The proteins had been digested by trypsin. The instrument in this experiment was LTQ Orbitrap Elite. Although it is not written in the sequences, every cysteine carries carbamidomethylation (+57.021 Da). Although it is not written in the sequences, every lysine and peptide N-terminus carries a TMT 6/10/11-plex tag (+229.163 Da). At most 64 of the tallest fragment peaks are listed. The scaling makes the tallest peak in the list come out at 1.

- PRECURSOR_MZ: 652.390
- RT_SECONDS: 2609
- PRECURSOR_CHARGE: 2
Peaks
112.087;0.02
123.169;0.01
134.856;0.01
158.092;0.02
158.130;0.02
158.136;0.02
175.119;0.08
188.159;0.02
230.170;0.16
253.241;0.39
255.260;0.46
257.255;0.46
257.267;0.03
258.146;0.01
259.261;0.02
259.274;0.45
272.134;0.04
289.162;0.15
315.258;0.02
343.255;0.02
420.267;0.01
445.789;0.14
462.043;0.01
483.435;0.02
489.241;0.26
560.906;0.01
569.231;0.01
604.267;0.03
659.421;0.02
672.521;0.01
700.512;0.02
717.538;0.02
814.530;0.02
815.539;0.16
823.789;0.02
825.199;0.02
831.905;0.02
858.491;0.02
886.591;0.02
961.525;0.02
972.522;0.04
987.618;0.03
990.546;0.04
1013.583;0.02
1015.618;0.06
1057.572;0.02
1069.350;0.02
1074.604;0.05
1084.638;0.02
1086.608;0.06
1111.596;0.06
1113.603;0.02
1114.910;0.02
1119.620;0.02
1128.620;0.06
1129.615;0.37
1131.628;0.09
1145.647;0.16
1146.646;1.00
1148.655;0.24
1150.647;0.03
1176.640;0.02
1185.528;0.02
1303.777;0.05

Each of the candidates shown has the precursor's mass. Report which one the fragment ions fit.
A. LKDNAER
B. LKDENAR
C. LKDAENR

C, LKDAENR. How many b and y ions match? 7 for A, 7 for B and 9 for C.

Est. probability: 99%
Peak identities:
mz,ion
175.12,y1 +R
289.16,y2 +N
489.24,y4 +AE
604.27,y5 +D
961.53,y6 +K
343.26,b1 +L
700.51,b2 +K
815.54,b3 +D
1015.62,b5 +AE
158.09,y1-NH3
272.13,y2-NH3
315.26,a1
672.52,a2
987.62,a5
1303.78,prec
112.09,R-NH3 immonium
230.17,tag ion